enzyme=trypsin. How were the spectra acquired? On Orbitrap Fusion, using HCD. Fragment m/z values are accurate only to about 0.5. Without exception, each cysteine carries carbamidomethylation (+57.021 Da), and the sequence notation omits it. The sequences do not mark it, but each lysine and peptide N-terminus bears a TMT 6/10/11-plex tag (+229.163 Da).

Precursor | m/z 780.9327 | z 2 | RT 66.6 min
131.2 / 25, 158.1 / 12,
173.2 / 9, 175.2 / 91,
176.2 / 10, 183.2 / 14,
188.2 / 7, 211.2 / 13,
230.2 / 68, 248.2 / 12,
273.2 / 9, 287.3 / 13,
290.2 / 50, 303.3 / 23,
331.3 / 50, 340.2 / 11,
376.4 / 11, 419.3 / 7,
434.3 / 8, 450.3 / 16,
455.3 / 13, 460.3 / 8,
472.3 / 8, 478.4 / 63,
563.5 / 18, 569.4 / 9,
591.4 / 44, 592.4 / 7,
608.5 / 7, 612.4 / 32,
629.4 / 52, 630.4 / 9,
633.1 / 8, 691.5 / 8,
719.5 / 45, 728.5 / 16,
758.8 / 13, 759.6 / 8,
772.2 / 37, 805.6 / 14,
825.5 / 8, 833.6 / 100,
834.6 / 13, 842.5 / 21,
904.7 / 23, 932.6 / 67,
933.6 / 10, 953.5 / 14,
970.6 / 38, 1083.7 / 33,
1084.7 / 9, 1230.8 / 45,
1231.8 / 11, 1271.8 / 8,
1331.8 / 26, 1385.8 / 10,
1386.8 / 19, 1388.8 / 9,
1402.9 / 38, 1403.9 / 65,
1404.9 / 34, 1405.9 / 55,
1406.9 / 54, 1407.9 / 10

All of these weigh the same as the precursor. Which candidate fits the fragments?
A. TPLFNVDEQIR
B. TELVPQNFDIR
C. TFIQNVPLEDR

TFIQNVPLEDR, labeled C. Looking at matched b and y ions, we get 5 for A, 5 for B and 17 for C.

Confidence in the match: 99%
Peak labels: 158.1 y1-NH3+; 175.2 y1+; 273.2 y2-NH3+; 290.2 y2+; 303.3 a1+; 331.3 b1+; 419.3 y3+; 450.3 a2+; 460.3 b2-H2O+; 478.4 b2+; 563.5 a3+; 591.4 b3+; 592.4 b3+ M+1; 612.4 y5-NH3+; 629.4 y5+; 630.4 y5+ M+1; 691.5 a4+; 719.5 b4+; 728.5 y6+; 772.2 p-H2O++; 805.6 a5+; 825.5 y7-NH3+; 833.6 b5+; 834.6 b5+ M+1; 842.5 y7+; 904.7 a6+; 932.6 b6+; 933.6 b6+ M+1; 953.5 y8-NH3+; 970.6 y8+; 1083.7 y9+; 1084.7 y9+ M+1; 1230.8 y10+; 1231.8 y10+ M+1; 1271.8 b9+; 1386.8 b10+